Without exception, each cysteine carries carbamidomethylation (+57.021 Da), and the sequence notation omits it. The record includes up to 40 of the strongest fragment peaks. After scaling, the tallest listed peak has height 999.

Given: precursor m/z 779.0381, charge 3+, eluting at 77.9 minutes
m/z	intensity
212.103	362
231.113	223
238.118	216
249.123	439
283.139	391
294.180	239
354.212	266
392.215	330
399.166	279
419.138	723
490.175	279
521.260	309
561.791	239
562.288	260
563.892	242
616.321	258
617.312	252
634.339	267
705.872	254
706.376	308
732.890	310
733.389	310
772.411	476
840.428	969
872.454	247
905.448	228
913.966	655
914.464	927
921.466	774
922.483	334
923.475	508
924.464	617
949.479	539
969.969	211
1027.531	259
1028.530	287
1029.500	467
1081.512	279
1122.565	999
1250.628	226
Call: EFCAFSQTLQPQNRDAFFK isolated at M+1 (0.90)
Molecular formula: C105H152N28O31S
Calculated mass: 2333.0899 Da
Matched intensity: 53%
Cleavages seen: 9 of 18
Observed mass: 2334.092 Da (M+1 peak)
Residues the ladder does not order: E1-F2, S6-Q7, T8-L9, P11-N13, R14-F17, F18-K19
Fragment annotation: a(2) = 249.123 | y(2) = 294.180 | y(6)(2+) = 392.215 | b(3)-H2O = 419.138 | b(4)-H2O = 490.175 | y(9)(2+) = 561.791 | y(9)(2+) M+1 = 562.288 | y(10)-NH3(2+) = 617.312 | y(12)(2+) = 732.890 | y(12)(2+) M+1 = 733.389 | y(14)(2+) = 840.428 | y(15)-NH3(2+) = 905.448 | y(15)(2+) = 913.966 | y(15)(2+) M+1 = 914.464 | y(16)(2+) = 949.479 | y(17)(2+) = 1029.500 | y(9) = 1122.565 | y(10) = 1250.628

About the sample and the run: The origin of the sample is Homo sapiens. Protein digestion was performed with trypsin. Ions fragmented via HCD.